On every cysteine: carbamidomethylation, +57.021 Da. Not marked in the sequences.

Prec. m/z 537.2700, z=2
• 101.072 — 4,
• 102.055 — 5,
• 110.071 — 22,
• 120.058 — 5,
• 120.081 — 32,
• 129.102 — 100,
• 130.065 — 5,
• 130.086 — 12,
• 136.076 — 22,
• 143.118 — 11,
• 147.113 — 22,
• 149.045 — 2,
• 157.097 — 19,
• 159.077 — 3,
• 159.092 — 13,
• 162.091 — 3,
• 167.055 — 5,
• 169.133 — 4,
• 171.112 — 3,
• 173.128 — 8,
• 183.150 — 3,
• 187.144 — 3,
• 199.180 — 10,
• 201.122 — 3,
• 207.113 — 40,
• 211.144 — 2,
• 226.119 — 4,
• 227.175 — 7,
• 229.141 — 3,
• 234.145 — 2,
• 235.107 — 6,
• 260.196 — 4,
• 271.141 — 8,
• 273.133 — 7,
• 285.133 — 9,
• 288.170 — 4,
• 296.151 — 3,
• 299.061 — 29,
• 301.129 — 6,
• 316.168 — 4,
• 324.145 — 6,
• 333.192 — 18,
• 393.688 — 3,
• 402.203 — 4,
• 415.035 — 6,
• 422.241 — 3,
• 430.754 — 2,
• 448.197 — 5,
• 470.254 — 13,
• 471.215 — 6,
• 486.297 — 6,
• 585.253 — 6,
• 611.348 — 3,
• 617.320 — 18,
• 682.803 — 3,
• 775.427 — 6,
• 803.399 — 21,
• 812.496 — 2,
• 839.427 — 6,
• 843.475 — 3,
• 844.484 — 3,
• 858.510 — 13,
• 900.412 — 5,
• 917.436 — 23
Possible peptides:
- GVNWFHWK (firm, 99%)
Modifications: none | Elemental formula: C54H68N14O10 | Calculated mass: 1072.5243 Da | Precursor mass error: +1.1 ppm | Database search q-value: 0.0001 | Protein match: Tenascin isoform X1 (tncb, A0AC58JH92) | Protein positions: 1776-1783 | Taxon: Danio rerio | Measured neutral mass: 1072.525 Da
Labelled peaks:
• 101.072 — 4 (unknown),
• 102.055 — 5 (unknown),
• 110.071 — 22 (Imm-H),
• 120.058 — 5 (unknown),
• 120.081 — 32 (Imm-F),
• 129.102 — 100 (a2),
• 130.065 — 5 (unknown),
• 130.086 — 12 (y1-NH3),
• 136.076 — 22 (unknown),
• 143.118 — 11 (unknown),
• 147.113 — 22 (y1),
• 149.045 — 2 (unknown),
• 157.097 — 19 (b2),
• 159.077 — 3 (unknown),
• 159.092 — 13 (Imm-W),
• 162.091 — 3 (unknown),
• 167.055 — 5 (unknown),
• 169.133 — 4 (unknown),
• 171.112 — 3 (unknown),
• 173.128 — 8 (unknown),
• 183.150 — 3 (unknown),
• 187.144 — 3 (unknown),
• 199.180 — 10 (unknown),
• 201.122 — 3 (unknown),
• 207.113 — 40 (unknown),
• 211.144 — 2 (unknown),
• 226.119 — 4 (unknown),
• 227.175 — 7 (unknown),
• 229.141 — 3 (unknown),
• 234.145 — 2 (unknown),
• 235.107 — 6 (unknown),
• 260.196 — 4 (unknown),
• 271.141 — 8 (b3),
• 273.133 — 7 (int(NW-CO)),
• 285.133 — 9 (int(FH)),
• 288.170 — 4 (unknown),
• 296.151 — 3 (int(HW-CO)),
• 299.061 — 29 (unknown),
• 301.129 — 6 (int(NW)),
• 316.168 — 4 (y2-NH3),
• 324.145 — 6 (int(HW)),
• 333.192 — 18 (y2),
• 393.688 — 3 (y5-NH3(2+)),
• 402.203 — 4 (y5(2+)),
• 415.035 — 6 (unknown),
• 422.241 — 3 (unknown),
• 430.754 — 2 (unknown),
• 448.197 — 5 (int(NWF)),
• 470.254 — 13 (y3),
• 471.215 — 6 (int(WFH)),
• 486.297 — 6 (unknown),
• 585.253 — 6 (int(NWFH)),
• 611.348 — 3 (unknown),
• 617.320 — 18 (y4),
• 682.803 — 3 (unknown),
• 775.427 — 6 (unknown),
• 803.399 — 21 (y5),
• 812.496 — 2 (unknown),
• 839.427 — 6 (unknown),
• 843.475 — 3 (unknown),
• 844.484 — 3 (unknown),
• 858.510 — 13 (unknown),
• 900.412 — 5 (y6-NH3),
• 917.436 — 23 (y6)

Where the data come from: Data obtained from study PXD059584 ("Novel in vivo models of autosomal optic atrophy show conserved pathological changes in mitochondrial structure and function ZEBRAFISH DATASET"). The sample was prepared from Danio rerio. Recorded for this sample: material: larval heads. The digest was prepared with trypsin. MS used: Q Exactive. The peak lists were processed by MaxQuant, which moves fragments of known charge to their 1+ m/z.